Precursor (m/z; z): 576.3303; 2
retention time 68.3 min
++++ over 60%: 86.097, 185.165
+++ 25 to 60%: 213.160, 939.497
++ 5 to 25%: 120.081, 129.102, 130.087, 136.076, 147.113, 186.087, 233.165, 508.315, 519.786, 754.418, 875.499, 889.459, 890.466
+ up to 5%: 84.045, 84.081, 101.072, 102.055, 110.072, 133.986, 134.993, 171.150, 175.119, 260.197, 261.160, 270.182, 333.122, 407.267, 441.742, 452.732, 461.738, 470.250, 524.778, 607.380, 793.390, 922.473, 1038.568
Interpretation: LVGQM[Oxidation]VTFIK
Certainty: 0.99
Modifications: oxidation on M5 | Chemical formula: C53H90N12O14S | Explained intensity: 88% | Bonds covered: 9 of 9 | Protein match: Staphylococcal nuclease domain-containing protein 1 (WBGene00092442, A0A2A6B5U6)
Labelled peaks:
imm Q-NH3: 84.045
imm K-NH3: 84.081
imm L/I: 86.097
imm Q: 101.072
imm F: 120.081
y1-H2O: 129.102
y1-NH3: 130.087
y1: 147.113
a2: 185.165
int(GQ): 186.087
b2: 213.160
int(FI-CO): 233.165
y2: 260.197
int(FI): 261.160
b3: 270.182
int(GQM[Oxidation]): 333.122
y3: 407.267
y7++: 441.742
y8-NH3++: 461.738
y8++: 470.250
y4: 508.315
y9++: 519.786
y5: 607.380
y6: 754.418
y8-CH4SO: 875.499
y8-NH3: 922.473
y8: 939.497
y9: 1038.568

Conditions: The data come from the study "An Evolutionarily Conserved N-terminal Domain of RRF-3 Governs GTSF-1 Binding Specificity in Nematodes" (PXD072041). Species listed for the study: Caenorhabditis briggsae and Pristionchus pacificus. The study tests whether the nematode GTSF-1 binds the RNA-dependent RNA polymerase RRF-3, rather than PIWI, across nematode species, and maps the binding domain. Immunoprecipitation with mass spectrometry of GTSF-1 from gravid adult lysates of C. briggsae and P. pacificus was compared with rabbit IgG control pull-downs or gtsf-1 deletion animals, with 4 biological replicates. Sample details: material: whole animals (gravid adults); genotype: wild type; treatment: IgG control (rabbit IgG); time: adult; extract: immunoprecipitation. Proteolysis: trypsin. Measured on Q Exactive Plus (HCD).